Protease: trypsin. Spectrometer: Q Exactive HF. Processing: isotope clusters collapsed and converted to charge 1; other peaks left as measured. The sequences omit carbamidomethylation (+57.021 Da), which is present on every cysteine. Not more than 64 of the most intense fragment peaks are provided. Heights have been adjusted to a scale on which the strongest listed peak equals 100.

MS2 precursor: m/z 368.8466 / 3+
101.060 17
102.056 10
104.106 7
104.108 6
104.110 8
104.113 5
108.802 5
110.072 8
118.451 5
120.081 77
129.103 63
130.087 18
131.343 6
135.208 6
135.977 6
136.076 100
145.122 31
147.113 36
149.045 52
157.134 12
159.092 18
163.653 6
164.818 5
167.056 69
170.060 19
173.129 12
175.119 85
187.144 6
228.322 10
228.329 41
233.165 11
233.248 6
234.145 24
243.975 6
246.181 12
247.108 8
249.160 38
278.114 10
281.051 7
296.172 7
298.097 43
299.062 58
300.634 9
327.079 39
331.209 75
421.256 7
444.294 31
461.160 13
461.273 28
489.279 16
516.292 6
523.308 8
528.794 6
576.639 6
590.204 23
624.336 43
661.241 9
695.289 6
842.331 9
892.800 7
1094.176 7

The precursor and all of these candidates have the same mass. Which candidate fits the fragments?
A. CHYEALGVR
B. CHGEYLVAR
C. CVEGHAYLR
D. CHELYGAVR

CHYEALGVR, option A. Ion types: b and y; matched: 7 for A, 2 for B, 1 for C and 2 for D.

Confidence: almost certain, 99%
Identified fragments: [(175.119, "y(1) +R"), (331.209, "y(3) +GV"), (444.294, "y(4) +L"), (298.097, "b(2) +CH"), (461.160, "b(3) +Y"), (590.204, "b(4) +E"), (661.241, "b(5) +A"), (102.056, "immonium E"), (110.072, "immonium H"), (136.076, "immonium Y")]